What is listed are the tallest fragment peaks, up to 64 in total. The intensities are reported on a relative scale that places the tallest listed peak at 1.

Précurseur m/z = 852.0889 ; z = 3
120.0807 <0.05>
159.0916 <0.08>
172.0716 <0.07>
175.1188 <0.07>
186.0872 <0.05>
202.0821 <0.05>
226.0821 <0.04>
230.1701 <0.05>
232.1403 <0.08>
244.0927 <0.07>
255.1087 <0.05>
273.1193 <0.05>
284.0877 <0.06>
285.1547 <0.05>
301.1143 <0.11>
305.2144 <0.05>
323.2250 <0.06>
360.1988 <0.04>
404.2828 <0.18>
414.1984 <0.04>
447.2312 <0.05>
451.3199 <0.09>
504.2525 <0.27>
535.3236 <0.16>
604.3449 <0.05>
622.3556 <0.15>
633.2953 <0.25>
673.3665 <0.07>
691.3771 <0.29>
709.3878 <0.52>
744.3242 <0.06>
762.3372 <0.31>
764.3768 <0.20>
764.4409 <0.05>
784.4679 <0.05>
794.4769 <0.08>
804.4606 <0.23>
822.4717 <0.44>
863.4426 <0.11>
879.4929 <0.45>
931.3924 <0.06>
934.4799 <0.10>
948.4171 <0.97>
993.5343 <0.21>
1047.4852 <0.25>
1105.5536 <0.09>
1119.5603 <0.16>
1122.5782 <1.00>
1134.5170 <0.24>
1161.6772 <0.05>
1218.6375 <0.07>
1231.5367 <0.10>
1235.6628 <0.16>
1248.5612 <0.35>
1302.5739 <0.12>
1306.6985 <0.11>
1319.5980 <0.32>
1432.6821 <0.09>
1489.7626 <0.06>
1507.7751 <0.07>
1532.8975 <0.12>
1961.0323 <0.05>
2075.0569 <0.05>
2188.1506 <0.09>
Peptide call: [TMTpro]-VMSSIGNELANSVWEEGSQGR (very strong, 99%)
Precursor error: -0.2 ppm
Matched intensity: 86%
Backbone bonds with an ion: 20 of 20
Order taken from the database: none
Annotated peaks: [(1122.58, "b8"), (948.42, "y8"), (709.39, "b4"), (879.49, "b6"), (822.47, "b5"), (1248.56, "y11"), (1319.60, "y12"), (762.34, "y7"), (691.38, "b4-18"), (504.25, "y5"), (1047.49, "y9"), (633.30, "y6"), (1134.52, "y10"), (804.46, "b5-18"), (993.53, "b7"), (404.28, "b1"), (1235.66, "b9"), (535.32, "b2"), (622.36, "b3"), (1302.57, "y12-17"), (301.11, "internal GNE"), (1306.70, "b10"), (1231.54, "y11-17"), (1432.68, "y13"), (1105.55, "b8-17"), (159.09, "imm(W)"), (794.48, "a5"), (232.14, "y2"), (244.09, "internal NE"), (1218.64, "b9-17"), (175.12, "y1"), (1507.78, "b12"), (172.07, "internal GN"), (1489.76, "b12-18"), (744.32, "y7-18"), (931.39, "y8-17"), (305.21, "tag ion"), (447.23, "y4"), (255.11, "internal ANS-18"), (273.12, "internal ANS"), (202.08, "internal NS"), (186.09, "internal AN"), (285.15, "internal IGN"), (604.34, "b3-18"), (360.20, "y3"), (414.20, "internal IGNE"), (226.08, "internal NE-18")]

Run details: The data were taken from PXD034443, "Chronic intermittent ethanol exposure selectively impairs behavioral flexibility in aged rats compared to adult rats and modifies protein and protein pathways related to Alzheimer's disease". Organism of origin: Rattus norvegicus. Experimental condition: material: hippocampus; time: young adult (8 weeks old at start); tmt mix: ethanol gavage and water gavage rats; fraction: 24. Digestion of the proteins employed trypsin. Instrument: Q Exactive HF.